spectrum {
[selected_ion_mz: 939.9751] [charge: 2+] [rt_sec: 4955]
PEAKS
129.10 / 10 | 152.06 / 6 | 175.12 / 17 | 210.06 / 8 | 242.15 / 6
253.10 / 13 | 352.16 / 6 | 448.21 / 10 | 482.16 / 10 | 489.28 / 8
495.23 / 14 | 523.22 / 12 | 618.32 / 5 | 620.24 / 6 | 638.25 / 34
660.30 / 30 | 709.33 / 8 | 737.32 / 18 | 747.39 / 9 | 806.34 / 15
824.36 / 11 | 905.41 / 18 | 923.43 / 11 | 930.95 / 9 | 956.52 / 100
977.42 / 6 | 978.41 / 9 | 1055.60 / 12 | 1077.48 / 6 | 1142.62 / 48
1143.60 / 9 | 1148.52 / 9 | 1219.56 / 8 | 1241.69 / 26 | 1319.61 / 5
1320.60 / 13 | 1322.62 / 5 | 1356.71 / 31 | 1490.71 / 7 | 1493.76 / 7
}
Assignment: GVNDHDVSVPLQEVQSR
Reliability: high
PTMs: none; Calculated monoisotopic mass: 1877.9232 Da; Precursor error: +6.6 ppm; Matched intensity: 76%; Protein: Isoform a of Facilitated glucose transporter protein 1 (fgt-1, O44827-2); Protein's organism: Caenorhabditis elegans; Neutral mass: 1877.936 Da; Order not shown by the fragments: G1-D4, P10-Q12, V14-S16
Marked peaks: 129.10 a2, 175.12 y1, 242.15 int(LQ), 253.10 int(DH), 352.16 int(HDV), 482.16 int(NDHD), 489.28 y4, 495.23 a5, 523.22 b5, 618.32 y5, 620.24 b6-H2O, 638.25 b6, 709.33 a7, 737.32 b7, 747.39 y13 2+, 806.34 b8-H2O, 824.36 b8, 905.41 b9-H2O, 923.43 b9, 930.95 precursor-H2O 2+, 956.52 y8, 1142.62 y10, 1241.69 y11, 1356.71 y12, 1493.76 y13
Further peaks fit a co-eluting peptide: GSSGVGLTAAVTTDPDSGER (2+, m/z 938.95): 448.21 y4, 660.30 y6, 977.42 y9, 1319.61 y13

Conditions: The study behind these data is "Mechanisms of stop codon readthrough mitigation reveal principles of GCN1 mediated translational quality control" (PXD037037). Species listed for the study: Caenorhabditis elegans and Homo sapiens. Protease used: trypsin. The spectra come from Q Exactive HF, and fragmentation was by HCD.